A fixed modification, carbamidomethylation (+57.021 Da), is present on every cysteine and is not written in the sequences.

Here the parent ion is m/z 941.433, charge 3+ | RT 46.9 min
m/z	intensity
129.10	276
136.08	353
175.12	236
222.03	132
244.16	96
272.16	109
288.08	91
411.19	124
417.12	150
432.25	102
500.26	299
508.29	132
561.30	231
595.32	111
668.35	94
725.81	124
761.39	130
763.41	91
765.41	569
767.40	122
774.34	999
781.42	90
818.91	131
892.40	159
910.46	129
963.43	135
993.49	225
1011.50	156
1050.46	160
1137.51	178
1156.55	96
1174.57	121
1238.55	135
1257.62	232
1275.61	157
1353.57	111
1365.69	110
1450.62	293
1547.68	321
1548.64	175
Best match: SALVHSSVETYTPPDTSSASEDEGSLR (confidence 0.99)
Calculated monoisotopic mass: 2821.2890 Da | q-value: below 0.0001 | Source protein: Disco-interacting protein 2 homolog A (Dip2a, Q8BWT5) | Protein's organism: Mus musculus | Neutral mass: 2821.277 Da | Stretches of unproven order: S1-L3, V4-H5, S7-V8, S20-D22, G24-L26
Annotation: {"774.34": "y15^2", "136.08": "imm(Y)", "1547.68": "y15", "1450.62": "y14", "175.12": "y1", "1257.62": "b12-H2O", "561.30": "y5", "993.49": "b10-H2O", "1137.51": "y11", "1050.46": "y10", "892.40": "y8", "1275.61": "b12", "1011.50": "b10", "963.43": "y9", "1238.55": "y12", "508.29": "b5", "910.46": "b9", "725.81": "y14^2", "411.19": "internal TPPD", "1174.57": "b11", "595.32": "b6", "1353.57": "y13", "272.16": "b3", "432.25": "y4", "1156.55": "b11-H2O", "244.16": "a3", "763.41": "b8-H2O", "781.42": "b8"}

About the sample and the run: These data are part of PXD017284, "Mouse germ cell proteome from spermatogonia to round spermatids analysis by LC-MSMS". The sample originates from Mus musculus. Peptides were generated by digestion with trypsin. Instrument and fragmentation method: Q Exactive HF, HCD.